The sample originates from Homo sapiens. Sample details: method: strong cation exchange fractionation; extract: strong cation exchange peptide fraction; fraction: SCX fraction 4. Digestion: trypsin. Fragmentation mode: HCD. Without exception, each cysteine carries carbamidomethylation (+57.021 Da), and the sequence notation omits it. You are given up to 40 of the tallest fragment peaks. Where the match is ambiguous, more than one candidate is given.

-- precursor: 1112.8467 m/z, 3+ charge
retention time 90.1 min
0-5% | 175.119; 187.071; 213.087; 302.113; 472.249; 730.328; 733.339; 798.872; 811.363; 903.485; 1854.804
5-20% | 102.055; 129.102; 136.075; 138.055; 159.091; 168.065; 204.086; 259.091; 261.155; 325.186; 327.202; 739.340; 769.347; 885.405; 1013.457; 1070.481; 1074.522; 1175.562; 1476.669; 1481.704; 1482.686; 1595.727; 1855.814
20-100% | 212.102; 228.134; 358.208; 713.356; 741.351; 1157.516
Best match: LNVFKNDQDTWDYTNPNLSGQGDPGSNPNK via the M+1 peak (90%)
Modifications: none
Calculated monoisotopic mass: 3334.5127 Da
Explained intensity: 81%
Source protein: Heterogeneous nuclear ribonucleoprotein L (HNRNPL, P14866)
Position in protein: 273-302
Organism: Homo sapiens
Precursor neutral mass: 3335.518 Da (M+1 peak)
Ion assignments:
ion	m/z
y7+	713.356
y3+	358.208
y12+	1157.516
y15++	741.351
internal NP	212.102
b2+	228.134
y11+	1070.481
y9+	885.405
y15+	1481.704
y1-H2O+	129.102
b3+	327.202
immonium W	159.091
immonium Y	136.075
b15+ isotope	1855.814
internal PNL	325.186
y2+	261.155
y16+	1595.727
b10+	1175.562
y10+	1013.457
b12+	1476.669
b9+	1074.522
b15+	1854.804
internal DP	213.087
y4+	472.249
internal WD	302.113
y8-NH3+	811.363
b12-NH3++	730.328